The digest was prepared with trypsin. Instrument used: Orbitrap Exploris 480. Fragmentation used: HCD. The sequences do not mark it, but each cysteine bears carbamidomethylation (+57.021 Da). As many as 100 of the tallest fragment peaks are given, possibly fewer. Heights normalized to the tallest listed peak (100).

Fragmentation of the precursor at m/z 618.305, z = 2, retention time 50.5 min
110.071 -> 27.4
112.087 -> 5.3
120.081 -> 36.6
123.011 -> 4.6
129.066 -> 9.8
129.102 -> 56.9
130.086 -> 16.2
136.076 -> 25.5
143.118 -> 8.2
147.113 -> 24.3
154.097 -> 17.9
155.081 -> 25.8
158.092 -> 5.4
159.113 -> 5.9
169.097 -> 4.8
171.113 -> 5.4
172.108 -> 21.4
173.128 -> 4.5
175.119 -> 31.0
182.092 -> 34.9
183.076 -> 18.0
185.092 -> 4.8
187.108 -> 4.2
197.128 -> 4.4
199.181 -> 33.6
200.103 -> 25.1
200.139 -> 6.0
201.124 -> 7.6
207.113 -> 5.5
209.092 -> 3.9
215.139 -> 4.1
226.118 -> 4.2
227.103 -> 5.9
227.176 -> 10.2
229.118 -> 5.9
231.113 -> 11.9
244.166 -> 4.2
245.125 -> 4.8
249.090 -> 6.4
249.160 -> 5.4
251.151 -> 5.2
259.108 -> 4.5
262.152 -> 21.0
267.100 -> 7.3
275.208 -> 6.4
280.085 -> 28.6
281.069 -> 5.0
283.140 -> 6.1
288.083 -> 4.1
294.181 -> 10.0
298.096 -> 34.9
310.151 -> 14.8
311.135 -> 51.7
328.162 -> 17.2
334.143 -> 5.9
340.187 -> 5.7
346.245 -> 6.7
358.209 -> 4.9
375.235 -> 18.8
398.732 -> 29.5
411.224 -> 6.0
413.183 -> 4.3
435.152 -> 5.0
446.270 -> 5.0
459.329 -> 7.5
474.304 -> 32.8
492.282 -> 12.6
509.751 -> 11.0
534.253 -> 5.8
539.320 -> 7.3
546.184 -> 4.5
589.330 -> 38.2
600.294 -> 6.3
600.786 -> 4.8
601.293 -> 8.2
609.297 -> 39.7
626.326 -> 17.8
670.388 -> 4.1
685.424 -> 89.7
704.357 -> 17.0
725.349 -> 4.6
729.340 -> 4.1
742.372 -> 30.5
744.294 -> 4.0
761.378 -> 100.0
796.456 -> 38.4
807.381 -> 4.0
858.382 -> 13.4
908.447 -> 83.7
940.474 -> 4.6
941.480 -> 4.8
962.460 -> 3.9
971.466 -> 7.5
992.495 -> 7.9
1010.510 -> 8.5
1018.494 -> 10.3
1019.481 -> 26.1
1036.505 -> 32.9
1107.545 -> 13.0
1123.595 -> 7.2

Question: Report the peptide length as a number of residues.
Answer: 11 residues.

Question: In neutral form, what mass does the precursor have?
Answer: By the relation M = (m/z − 1.00728) × 2, M is 1234.595 Da.

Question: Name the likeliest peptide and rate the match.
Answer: QAQFGDDVISR (very high, 99%)

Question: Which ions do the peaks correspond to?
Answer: R-NH3 immonium (112.09), F immonium (120.08), y1-NH3 (158.09), a2 (172.11), internal IS-CO (173.13), y1 (175.12), b2-H2O (182.09), b2-NH3 (183.08), b2 (200.10), internal IS (201.12), y2-NH3 (245.13), y2 (262.15), internal GDD (288.08), b3-H2O (310.15), b3-NH3 (311.14), b3 (328.16), y3-NH3 (358.21), y3 (375.24), internal FGDD (435.15), y4 (474.30), y9-H2O++ (509.75), y5 (589.33), parent-H2O++ (609.30), y6 (704.36), b7-H2O (744.29), y7 (761.38), y8 (908.45), y9-H2O (1018.49), y9-NH3 (1019.48), y9 (1036.51), y10 (1107.55)